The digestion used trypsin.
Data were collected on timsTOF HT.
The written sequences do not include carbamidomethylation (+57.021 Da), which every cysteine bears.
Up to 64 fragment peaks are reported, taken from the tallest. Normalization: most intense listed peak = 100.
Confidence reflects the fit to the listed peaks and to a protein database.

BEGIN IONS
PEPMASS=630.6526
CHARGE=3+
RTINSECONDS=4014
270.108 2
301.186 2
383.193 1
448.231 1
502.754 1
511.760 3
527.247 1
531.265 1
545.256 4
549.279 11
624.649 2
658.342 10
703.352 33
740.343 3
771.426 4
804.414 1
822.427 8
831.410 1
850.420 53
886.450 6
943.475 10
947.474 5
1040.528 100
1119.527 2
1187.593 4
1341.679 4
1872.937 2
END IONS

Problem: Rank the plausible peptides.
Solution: RQYTPGFPGDLIEDGPK
Chance of being right: 0.99

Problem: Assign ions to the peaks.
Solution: 301.186 is y3 | 545.256 is y5 | 658.342 is y6 | 771.426 is y7 | 886.450 is y8 | 943.475 is y9 | 1040.528 is y10 | 1187.593 is y11 | 1341.679 is y13 | 448.231 is b3 | 549.279 is b4 | 703.352 is b6 | 850.420 is b7 | 947.474 is b8 | 502.754 is b9^2 | 1119.527 is b10 | 527.247 is y5-H2O | 511.760 is y10-H2O^2 | 531.265 is b4-H2O | 822.427 is a7 | 624.649 is precursor-H2O^3 | 270.108 is internal PGD | 383.193 is internal PGDL

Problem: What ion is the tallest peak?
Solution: m/z: 1040.528 | Ion: y10 | Description: the last 10 residues (PGDLIEDGPK), charge 1+